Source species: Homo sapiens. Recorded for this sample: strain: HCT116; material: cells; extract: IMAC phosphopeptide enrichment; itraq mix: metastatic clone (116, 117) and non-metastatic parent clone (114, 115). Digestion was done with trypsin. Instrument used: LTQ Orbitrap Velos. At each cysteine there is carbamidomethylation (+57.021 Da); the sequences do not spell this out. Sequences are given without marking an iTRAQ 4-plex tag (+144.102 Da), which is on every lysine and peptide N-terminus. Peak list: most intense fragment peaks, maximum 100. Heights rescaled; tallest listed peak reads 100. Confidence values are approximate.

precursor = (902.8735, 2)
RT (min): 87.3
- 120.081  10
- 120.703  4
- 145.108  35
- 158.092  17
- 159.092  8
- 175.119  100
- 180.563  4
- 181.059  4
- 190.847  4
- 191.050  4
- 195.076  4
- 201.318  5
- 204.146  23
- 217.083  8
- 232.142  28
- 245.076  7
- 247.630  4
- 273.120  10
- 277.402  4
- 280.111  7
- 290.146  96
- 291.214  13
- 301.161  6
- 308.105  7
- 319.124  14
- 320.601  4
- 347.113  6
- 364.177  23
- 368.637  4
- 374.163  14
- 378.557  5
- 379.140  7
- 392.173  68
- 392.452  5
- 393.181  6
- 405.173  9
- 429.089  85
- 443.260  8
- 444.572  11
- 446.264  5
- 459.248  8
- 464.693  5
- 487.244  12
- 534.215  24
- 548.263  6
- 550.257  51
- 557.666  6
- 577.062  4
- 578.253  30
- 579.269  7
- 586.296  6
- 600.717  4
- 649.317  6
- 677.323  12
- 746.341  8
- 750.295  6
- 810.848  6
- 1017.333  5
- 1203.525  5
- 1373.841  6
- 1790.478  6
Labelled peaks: 175.119: y1 +R | 290.146: y2 +D | 405.173: y3 +D | 534.215: y4 +E | 750.295: y6 +TD | 232.142: b1 +S | 392.173: b2 +C | 578.253: b3 +W | 677.323: b4 +V | 158.092: y1-17 | 273.120: y2-17 | 374.163: b2-18 | 204.146: a1 | 364.177: a2 | 550.257: a3 | 217.083: int TD | 245.076: int DE | 280.111: int CF-28 | 308.105: int CF | 120.081: immonium F | 159.092: immonium W | 145.108: cleaved tag
Interpretation: SCWVCFATDEDDR
Probability correct: 99%
Modified residues: only the fixed ones
Elemental formula: C72[13C]3H109N20[15N]O27S2
Calculated mass: 1803.7314 Da
Mass error: +0.6 ppm